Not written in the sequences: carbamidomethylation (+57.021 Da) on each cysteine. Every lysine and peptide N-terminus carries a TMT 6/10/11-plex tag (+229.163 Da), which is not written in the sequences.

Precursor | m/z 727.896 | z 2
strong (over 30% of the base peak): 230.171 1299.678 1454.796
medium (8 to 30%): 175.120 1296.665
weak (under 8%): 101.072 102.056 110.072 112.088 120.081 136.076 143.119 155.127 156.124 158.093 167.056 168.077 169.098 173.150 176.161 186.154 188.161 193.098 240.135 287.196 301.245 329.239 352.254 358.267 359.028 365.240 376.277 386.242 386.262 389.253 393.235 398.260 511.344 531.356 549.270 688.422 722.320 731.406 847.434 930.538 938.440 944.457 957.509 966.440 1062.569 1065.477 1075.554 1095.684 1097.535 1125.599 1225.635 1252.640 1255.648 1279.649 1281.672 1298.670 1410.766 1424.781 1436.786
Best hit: no peptide assigned

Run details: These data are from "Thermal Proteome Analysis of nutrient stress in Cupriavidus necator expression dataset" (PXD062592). The sample under study is from Cupriavidus necator H16. Protease used: trypsin. The instrument used was Q Exactive. The peak lists were processed by MaxQuant, which moves fragments of known charge to their 1+ m/z.